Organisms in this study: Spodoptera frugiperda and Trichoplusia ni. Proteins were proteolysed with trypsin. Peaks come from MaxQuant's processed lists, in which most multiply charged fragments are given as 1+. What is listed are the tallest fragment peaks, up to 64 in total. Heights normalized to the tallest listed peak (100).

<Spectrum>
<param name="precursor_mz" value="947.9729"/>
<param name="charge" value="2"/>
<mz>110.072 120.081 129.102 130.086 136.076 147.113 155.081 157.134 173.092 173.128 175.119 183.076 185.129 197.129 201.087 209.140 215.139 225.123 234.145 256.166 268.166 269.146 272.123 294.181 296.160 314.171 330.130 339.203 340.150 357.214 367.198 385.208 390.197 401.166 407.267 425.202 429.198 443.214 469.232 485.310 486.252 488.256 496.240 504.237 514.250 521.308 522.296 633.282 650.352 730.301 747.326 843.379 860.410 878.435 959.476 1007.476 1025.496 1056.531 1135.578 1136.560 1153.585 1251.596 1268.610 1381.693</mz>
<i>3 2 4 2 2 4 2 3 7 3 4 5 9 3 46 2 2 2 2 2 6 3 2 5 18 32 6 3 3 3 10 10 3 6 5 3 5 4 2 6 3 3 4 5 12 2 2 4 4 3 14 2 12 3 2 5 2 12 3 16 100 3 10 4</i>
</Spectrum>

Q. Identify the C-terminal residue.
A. That is lysine (K).

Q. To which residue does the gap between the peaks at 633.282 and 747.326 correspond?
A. Gap 114.044: asparagine (N), residue mass 114.043.

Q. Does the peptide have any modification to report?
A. No modifications to list.

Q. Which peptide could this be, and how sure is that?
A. EALAEIDPPVINENNEK
ID confidence: 99%

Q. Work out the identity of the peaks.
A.
ion	m/z
y1-H2O	129.102
y1-NH3	130.086
y1	147.113
int AL-CO	157.134
a2	173.092
b2-H2O	183.076
int AL	185.129
int PV	197.129
b2	201.087
int ALA	256.166
int PPV	294.181
b3-H2O	296.160
b3	314.171
a4	357.214
b4-H2O	367.198
b4	385.208
y3	390.197
int PPVI	407.267
int AEID	429.198
a5	486.252
b5-H2O	496.240
y4	504.237
b5	514.250
int PPVIN	521.308
y5	633.282
int PPVINE	650.352
y6-NH3	730.301
y6	747.326
y7-NH3	843.379
y7	860.410
y8	959.476
y9	1056.531
y10-H2O	1135.578
y10-NH3	1136.560
y10	1153.585
y11-NH3	1251.596
y11	1268.610
y12	1381.693

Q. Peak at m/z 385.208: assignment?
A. For m/z 385.208, the assignment is b4: the first 4 residues (EALA), charge 1+.

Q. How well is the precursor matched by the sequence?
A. m/z calculated: 947.9733. Resulting error: -0.4 ppm.